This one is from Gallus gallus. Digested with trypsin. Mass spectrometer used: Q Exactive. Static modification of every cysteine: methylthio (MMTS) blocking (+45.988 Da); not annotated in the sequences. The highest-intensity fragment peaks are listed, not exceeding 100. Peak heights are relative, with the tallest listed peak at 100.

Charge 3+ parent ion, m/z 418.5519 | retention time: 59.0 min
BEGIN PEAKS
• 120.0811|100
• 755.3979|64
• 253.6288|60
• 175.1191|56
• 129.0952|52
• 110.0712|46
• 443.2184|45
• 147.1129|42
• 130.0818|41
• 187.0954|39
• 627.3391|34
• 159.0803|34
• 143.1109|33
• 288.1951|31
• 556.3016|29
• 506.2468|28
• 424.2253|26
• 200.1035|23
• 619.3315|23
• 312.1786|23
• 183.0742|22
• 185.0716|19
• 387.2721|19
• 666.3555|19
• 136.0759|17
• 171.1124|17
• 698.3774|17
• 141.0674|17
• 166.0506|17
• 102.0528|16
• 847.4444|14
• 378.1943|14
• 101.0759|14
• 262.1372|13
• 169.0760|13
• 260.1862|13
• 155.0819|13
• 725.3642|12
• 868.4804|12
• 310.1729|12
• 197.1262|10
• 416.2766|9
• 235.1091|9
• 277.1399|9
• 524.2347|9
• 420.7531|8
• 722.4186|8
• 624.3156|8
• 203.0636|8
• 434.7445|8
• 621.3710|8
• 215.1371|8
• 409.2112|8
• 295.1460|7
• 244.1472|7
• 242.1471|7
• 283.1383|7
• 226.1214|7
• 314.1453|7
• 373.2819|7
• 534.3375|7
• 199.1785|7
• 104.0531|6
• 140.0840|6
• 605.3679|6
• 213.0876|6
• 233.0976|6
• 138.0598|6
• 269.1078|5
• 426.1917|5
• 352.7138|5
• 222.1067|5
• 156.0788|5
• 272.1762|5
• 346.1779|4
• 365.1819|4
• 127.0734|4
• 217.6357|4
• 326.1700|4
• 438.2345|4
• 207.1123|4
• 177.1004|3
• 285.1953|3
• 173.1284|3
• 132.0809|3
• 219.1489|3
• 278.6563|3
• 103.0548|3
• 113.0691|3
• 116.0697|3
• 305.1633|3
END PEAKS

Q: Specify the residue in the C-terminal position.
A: It is arginine (R).

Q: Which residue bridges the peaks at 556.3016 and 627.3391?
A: The gap is 71.0375, which matches alanine (A), residue mass 71.0371.

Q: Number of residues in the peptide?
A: 12 amino acid residues.

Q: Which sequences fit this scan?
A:
1) AQGELGAALMHR: 99%

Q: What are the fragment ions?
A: 104.0531 -> imm M, 110.0712 -> imm H, 175.1191 -> y1, 183.0742 -> b2-NH3, 200.1035 -> b2, 278.6563 -> y4^2, 312.1786 -> y2, 426.1917 -> y3-NH3, 434.7445 -> y8^2, 443.2184 -> y3, 556.3016 -> y4, 627.3391 -> y5, 698.3774 -> y6, 755.3979 -> y7, 868.4804 -> y8

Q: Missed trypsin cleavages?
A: None were missed.